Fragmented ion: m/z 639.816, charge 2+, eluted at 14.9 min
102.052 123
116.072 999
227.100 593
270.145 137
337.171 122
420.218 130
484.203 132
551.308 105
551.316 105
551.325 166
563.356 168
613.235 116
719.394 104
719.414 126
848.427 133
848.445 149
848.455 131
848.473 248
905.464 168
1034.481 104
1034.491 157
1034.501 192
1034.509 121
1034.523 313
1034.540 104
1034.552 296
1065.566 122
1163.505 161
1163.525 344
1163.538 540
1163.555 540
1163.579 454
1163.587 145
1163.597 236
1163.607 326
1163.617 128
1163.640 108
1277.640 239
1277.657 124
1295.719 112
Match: LPAPATPAEGEEP
Certainty: 0.99
Chemical formula: C56H87N13O21 | Theoretical neutral mass: 1277.6139 Da | Taxon: Homo sapiens | Neutral mass: 1277.617 Da | Stretches of unproven order: L1-T6, P7-A8
Annotated peaks: 116.072 -> y1 | 227.100 -> y2-H2O | 1163.555 -> b12 | 905.464 -> b10 | 270.145 -> internal PAT | 484.203 -> internal PAEGE | 848.455 -> b9 | 719.414 -> b8 | 102.052 -> immonium E | 1034.509 -> b11 | 613.235 -> y6-H2O | 551.316 -> b6

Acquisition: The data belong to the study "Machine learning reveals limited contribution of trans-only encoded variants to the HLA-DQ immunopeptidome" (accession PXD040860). In terms of species, the sample is from Homo sapiens. Digestion protocol: none (no protease). MS instrument: TripleTOF 5600.